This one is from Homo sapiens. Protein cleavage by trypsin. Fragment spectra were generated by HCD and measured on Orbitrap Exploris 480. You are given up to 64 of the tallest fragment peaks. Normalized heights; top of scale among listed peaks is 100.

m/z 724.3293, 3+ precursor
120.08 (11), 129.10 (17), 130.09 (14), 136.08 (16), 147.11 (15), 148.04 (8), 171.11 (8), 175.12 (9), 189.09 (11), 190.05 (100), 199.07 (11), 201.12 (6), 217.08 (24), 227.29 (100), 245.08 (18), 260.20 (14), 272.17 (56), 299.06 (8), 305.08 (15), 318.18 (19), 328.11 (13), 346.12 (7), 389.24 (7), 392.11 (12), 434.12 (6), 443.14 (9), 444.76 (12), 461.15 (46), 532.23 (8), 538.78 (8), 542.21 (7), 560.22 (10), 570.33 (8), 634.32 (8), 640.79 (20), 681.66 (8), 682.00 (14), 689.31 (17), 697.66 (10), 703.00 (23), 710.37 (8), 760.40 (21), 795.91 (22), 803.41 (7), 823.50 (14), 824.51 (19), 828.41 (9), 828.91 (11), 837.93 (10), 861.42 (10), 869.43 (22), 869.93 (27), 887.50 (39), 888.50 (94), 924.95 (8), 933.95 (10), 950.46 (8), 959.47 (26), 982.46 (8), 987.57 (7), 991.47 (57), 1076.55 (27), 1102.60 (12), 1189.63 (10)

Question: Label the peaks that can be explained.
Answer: 190.05 -> b1 | 991.47 -> y17++ | 1076.55 -> y9 | 869.93 -> y15++ iso1 | 959.47 -> y17-CH4SO++ | 703.00 -> prec-CH4SO+++ | 795.91 -> y14++ | 869.43 -> y15++ | 760.40 -> y13++ | 129.10 -> y1-H2O | 147.11 -> y1 | 305.08 -> b2 | 130.09 -> y1-NH3 | 260.20 -> y2 | 392.11 -> DEM[+15.9949] internal | 933.95 -> y16++ | 861.42 -> y7 | 1189.63 -> y10 | 924.95 -> y16-H2O++ | 982.46 -> y17-H2O++ | 538.78 -> y9++ | 389.24 -> y3 | 434.12 -> b3

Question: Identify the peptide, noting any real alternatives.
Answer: [+42.0106]-M[+15.9949]DEM[+15.9949]ATTQISKDELDELK
Reliability: high, 99%
Likely co-fragmented peptide: DTEDVPM[+15.9949]ILVGNK [z=2] - 217.08 -> b2 | 318.18 -> y3 | 346.12 -> b3 | 461.15 -> b4 | 560.22 -> b5 | 887.50 -> y8